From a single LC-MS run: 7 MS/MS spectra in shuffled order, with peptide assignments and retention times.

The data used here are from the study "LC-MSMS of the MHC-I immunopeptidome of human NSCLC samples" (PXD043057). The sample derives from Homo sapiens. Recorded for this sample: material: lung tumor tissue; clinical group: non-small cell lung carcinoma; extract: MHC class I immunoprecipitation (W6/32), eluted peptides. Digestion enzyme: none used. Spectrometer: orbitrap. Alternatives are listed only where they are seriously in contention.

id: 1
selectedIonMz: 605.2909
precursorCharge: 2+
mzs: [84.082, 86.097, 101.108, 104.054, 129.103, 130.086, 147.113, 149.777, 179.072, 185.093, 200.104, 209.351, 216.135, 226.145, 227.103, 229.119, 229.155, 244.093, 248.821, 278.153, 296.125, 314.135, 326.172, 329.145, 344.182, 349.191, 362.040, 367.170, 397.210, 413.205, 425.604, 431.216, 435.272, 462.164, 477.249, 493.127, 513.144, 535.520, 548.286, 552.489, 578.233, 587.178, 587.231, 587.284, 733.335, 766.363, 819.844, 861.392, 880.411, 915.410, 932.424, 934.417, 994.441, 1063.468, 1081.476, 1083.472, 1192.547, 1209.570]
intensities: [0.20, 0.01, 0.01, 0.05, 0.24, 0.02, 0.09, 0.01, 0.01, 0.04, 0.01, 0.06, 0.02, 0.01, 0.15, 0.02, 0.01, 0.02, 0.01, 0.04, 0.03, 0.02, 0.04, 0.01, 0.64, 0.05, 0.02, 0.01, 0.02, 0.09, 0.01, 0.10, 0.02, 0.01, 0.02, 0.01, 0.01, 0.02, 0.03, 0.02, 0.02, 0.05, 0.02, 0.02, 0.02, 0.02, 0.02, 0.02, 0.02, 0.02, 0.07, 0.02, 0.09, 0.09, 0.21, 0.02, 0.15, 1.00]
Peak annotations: {"y(1)": 147.113, "y(2)": 278.153, "y(3)": 349.191, "y(4)": 477.249, "y(5)": 548.286, "y(7)": 766.363, "y(8)": 880.411, "y(9)": 994.441, "y(10)": 1081.476, "b(2)": 216.135, "b(7)": 733.335, "b(7)++": 367.170, "b(8)": 861.392, "b(9)": 932.424, "b(10)": 1063.468, "y(1)-H2O": 129.103, "y(1)-NH3": 130.086, "b(9)-NH3": 915.410, "a(1)": 101.108, "prec": 1209.570, "K-NH3 immonium": 84.082, "M immonium": 104.054}
Matches:
1. KSNNSMAQAMK (confidence 99%)
Elution time: 21.2 minutes

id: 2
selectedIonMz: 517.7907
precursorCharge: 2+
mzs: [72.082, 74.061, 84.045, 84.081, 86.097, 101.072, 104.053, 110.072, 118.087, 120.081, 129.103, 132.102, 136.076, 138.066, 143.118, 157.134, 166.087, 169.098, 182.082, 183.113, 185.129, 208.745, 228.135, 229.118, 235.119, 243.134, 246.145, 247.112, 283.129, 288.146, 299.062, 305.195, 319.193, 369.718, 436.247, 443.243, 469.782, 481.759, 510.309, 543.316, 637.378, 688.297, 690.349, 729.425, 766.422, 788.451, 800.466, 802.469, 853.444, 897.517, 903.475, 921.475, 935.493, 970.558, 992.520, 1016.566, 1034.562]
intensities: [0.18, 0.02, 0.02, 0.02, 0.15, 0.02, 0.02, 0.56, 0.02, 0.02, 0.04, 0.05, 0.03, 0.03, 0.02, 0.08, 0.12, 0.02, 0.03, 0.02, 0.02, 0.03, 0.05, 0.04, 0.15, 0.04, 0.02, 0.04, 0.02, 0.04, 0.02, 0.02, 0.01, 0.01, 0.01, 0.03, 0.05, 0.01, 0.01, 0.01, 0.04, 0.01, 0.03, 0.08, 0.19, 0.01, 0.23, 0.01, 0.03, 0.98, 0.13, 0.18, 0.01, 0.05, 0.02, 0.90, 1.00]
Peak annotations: {"y(1)": 132.102, "y(6)": 729.425, "y(7)": 800.466, "y(8)": 897.517, "b(2)": 235.119, "b(8)": 903.475, "y(2)-H2O": 243.134, "b(3)-H2O": 288.146, "b(8)-H2O++": 443.243, "int(PA)": 169.098, "int(PAARQI)": 637.378, "E-H2O immonium": 84.045, "L/I immonium": 86.097, "Q immonium": 101.072, "H immonium": 110.072}
Matches:
1. HPAARQIEL (confidence 99%)
Elution time: 45.1 minutes

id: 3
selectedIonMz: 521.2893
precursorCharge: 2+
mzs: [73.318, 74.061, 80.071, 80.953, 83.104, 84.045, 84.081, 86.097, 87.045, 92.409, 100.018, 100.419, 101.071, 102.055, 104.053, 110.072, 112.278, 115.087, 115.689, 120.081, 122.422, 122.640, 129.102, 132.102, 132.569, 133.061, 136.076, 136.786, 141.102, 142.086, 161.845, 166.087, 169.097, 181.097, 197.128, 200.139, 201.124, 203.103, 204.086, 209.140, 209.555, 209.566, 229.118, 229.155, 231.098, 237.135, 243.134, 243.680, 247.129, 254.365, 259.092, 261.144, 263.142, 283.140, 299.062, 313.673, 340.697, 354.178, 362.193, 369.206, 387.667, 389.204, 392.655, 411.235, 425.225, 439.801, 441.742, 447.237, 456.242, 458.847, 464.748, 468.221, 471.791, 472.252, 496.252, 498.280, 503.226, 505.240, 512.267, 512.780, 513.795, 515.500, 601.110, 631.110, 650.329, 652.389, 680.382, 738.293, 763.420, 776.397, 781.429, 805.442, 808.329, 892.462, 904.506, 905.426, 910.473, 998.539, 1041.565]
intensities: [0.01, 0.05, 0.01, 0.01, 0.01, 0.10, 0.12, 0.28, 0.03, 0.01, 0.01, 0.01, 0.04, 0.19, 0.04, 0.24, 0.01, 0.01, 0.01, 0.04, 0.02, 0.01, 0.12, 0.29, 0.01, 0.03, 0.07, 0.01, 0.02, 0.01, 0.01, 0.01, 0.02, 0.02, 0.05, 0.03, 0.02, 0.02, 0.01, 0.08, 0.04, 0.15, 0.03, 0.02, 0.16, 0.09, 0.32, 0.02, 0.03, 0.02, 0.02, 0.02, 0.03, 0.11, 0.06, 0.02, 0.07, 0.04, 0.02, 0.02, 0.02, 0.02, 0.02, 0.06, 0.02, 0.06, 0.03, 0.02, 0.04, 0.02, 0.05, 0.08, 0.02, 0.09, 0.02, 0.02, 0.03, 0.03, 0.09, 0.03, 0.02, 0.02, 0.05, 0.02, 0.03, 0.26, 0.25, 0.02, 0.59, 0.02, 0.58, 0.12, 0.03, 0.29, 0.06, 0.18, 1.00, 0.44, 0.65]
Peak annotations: {"y(1)": 132.102, "y(2)": 261.144, "y(3)": 362.193, "y(7)": 805.442, "y(8)": 904.506, "b(2)": 237.135, "b(6)": 680.382, "b(6)++": 340.697, "b(7)": 781.429, "b(8)": 910.473, "y(2)-H2O": 243.134, "b(7)-H2O": 763.420, "b(8)-H2O": 892.462, "a(2)": 209.140, "a(6)": 652.389, "prec-NH3++": 512.780, "prec": 1041.565, "int(TV)": 201.124, "int(TE-CO)": 203.103, "int(TE)": 231.098, "int(STVT)": 389.204, "T immonium": 74.061, "E-H2O immonium": 84.045, "L/I immonium": 86.097, "E immonium": 102.055, "H immonium": 110.072}
Matches:
1. HVRSTVTEL (confidence 99%)
Elution time: 36.1 minutes

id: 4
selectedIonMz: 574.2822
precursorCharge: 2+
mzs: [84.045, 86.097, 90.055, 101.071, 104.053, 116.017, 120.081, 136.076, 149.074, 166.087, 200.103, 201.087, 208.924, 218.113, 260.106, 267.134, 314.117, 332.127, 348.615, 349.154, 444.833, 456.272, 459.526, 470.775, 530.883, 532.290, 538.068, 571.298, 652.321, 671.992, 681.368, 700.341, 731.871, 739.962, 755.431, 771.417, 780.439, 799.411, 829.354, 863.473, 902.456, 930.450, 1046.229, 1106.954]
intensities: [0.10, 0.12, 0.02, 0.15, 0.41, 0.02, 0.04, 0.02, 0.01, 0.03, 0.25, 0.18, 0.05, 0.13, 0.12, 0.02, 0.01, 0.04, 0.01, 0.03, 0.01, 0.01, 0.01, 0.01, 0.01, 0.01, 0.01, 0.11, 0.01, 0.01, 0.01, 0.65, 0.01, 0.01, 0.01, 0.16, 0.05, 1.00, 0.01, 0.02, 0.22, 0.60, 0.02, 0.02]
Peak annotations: {"y(1)": 90.055, "y(2)": 218.113, "y(3)": 349.154, "b(3)": 456.272, "b(4)": 571.298, "b(5)": 700.341, "b(6)": 799.411, "b(7)": 930.450, "y(2)-H2O": 200.103, "y(2)-NH3": 201.087, "y(3)-NH3": 332.127, "a(6)": 771.417, "a(7)": 902.456, "int(MQ)": 260.106, "E-H2O immonium": 84.045, "L/I immonium": 86.097, "Q immonium": 101.071, "M immonium": 104.053}
Matches:
1. RLWDEVMQA (confidence 99%)
Elution time: 77.2 minutes

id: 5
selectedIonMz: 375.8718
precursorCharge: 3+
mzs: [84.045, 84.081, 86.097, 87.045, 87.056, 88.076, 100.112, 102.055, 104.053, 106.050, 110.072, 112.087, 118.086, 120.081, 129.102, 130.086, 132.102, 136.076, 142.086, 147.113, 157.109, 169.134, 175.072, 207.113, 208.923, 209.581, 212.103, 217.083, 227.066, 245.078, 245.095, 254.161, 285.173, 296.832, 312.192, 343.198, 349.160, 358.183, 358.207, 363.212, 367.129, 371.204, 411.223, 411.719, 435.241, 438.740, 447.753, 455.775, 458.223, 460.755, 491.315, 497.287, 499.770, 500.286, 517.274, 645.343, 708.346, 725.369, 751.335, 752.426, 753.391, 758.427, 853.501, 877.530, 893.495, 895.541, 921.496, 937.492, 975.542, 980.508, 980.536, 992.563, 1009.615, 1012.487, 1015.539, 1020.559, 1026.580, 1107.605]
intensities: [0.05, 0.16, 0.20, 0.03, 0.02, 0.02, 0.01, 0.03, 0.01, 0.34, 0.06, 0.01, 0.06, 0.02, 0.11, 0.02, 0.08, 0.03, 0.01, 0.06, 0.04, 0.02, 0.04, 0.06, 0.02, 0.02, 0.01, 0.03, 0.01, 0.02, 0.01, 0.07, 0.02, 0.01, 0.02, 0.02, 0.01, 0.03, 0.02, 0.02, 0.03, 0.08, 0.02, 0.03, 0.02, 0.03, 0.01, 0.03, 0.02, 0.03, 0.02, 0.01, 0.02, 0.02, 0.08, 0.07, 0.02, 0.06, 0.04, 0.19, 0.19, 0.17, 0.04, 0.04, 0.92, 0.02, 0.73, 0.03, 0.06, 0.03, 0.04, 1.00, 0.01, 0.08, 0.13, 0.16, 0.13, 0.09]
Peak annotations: {"y(1)": 106.050, "b(2)": 254.161, "b(6)": 725.369, "b(7)++": 411.719, "b(8)": 921.496, "b(9)": 1020.559, "b(6)-NH3": 708.346, "a(8)": 893.495, "a(9)": 992.563, "E-H2O immonium": 84.045, "E immonium": 102.055, "R-NH3 immonium": 112.087}
Matches:
1. RPEEGRPVVS (confidence 95%)
Elution time: 19.4 minutes

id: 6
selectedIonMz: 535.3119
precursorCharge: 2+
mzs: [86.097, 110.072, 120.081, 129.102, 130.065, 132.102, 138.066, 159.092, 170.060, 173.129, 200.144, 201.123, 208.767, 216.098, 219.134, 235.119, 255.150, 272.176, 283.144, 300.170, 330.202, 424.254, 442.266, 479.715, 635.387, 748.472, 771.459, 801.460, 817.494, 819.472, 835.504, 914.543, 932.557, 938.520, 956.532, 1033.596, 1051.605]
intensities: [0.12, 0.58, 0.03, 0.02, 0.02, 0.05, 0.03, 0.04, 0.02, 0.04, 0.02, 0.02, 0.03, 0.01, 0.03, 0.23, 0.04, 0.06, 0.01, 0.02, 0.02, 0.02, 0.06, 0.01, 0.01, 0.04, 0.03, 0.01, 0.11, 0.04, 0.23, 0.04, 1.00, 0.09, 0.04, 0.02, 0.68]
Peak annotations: {"y(1)": 132.102, "y(2)": 219.134, "y(5)": 635.387, "y(6)": 748.472, "y(7)": 835.504, "y(8)": 932.557, "b(2)": 235.119, "b(8)": 938.520, "y(2)-H2O": 201.123, "y(7)-H2O": 817.494, "y(8)-H2O": 914.543, "L/I immonium": 86.097, "H immonium": 110.072, "F immonium": 120.081}
Matches:
1. HPSLRLFSL (confidence 98%)
Elution time: 93.0 minutes

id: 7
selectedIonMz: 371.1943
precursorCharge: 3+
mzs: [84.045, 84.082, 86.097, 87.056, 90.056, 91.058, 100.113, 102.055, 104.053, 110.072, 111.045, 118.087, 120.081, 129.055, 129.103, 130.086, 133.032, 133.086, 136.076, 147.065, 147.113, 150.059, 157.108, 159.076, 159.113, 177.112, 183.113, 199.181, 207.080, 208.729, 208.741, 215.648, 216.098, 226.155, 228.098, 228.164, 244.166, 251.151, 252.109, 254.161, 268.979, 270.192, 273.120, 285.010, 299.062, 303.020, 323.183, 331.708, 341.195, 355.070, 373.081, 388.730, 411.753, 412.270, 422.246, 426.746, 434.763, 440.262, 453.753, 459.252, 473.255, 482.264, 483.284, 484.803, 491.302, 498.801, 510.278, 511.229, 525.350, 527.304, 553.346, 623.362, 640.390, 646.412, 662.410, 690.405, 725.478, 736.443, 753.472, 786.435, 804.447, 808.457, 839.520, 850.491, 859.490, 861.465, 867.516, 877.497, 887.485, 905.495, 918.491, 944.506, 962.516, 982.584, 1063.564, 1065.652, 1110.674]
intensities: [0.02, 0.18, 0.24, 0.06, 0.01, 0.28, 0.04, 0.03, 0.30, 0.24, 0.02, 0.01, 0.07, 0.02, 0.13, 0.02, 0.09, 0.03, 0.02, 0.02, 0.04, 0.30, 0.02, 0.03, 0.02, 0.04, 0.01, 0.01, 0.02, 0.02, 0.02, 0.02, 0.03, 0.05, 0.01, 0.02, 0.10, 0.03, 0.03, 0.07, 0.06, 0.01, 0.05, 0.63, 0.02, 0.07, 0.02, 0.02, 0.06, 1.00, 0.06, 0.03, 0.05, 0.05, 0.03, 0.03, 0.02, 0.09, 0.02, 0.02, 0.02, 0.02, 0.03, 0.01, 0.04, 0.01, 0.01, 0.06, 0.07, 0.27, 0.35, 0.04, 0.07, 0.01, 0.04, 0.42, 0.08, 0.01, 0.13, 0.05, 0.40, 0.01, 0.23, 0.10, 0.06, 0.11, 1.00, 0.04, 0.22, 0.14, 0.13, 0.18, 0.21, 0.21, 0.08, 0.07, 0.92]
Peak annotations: {"y(1)": 150.059, "y(2)": 207.080, "b(2)": 254.161, "b(3)": 341.195, "b(4)": 440.262, "b(5)": 553.346, "b(6)": 690.405, "b(7)": 804.447, "b(8)": 905.495, "b(9)": 962.516, "b(3)-H2O": 323.183, "b(7)-H2O": 786.435, "b(8)-H2O": 887.485, "b(9)-H2O": 944.506, "a(4)": 412.270, "a(5)": 525.350, "a(6)": 662.410, "a(8)": 877.497, "int(NTG)": 273.120, "L/I immonium": 86.097, "N immonium": 87.056, "M immonium": 104.053, "H immonium": 110.072}
Matches:
1. RPSVLHNTGM (confidence 99%)
Another precursor seems to contribute: RVRDLLNPK [z=3] - y(1) 147.113, y(2) 244.166, b(4) 527.304, b(5) 640.390, b(6) 753.472, b(7) 867.516
Elution time: 36.1 minutes